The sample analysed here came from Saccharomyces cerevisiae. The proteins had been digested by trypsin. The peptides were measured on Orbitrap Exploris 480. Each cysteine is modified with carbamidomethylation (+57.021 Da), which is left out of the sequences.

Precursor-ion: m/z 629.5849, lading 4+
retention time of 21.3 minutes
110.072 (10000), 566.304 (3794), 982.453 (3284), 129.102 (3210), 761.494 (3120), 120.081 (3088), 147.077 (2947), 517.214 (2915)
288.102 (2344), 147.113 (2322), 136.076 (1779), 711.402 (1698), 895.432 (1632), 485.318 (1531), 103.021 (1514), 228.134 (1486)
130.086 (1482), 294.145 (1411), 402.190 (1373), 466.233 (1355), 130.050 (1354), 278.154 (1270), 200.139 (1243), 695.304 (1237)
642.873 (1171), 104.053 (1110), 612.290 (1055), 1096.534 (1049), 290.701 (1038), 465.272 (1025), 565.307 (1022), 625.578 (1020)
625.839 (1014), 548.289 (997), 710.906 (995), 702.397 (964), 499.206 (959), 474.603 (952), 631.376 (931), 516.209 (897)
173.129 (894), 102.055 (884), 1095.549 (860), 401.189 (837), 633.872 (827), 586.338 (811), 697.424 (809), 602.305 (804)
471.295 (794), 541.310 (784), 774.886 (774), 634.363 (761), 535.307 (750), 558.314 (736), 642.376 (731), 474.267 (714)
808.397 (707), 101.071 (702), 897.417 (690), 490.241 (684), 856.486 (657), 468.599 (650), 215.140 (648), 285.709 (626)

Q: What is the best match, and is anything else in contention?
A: RLSKLEEINLSHLSSLNDSTMK
Posterior probability: 0.99

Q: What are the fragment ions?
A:
- 102.055: imm. E
- 104.053: imm. M
- 110.072: imm. H
- 129.102: y1-H2O
- 130.086: y1-NH3
- 147.113: y1
- 200.139: b5^3+
- 278.154: y2
- 290.701: b5-H2O^2+
- 466.233: y4
- 474.267: b12^3+
- 474.603: b12^3+ isotope
- 485.318: b4
- 642.376: b11^2+
- 695.304: y6
- 702.397: b12-NH3^2+
- 710.906: b12^2+
- 711.402: b12^2+ isotope
- 808.397: y7
- 856.486: b7
- 895.432: y8
- 982.453: y9
- 1095.549: y10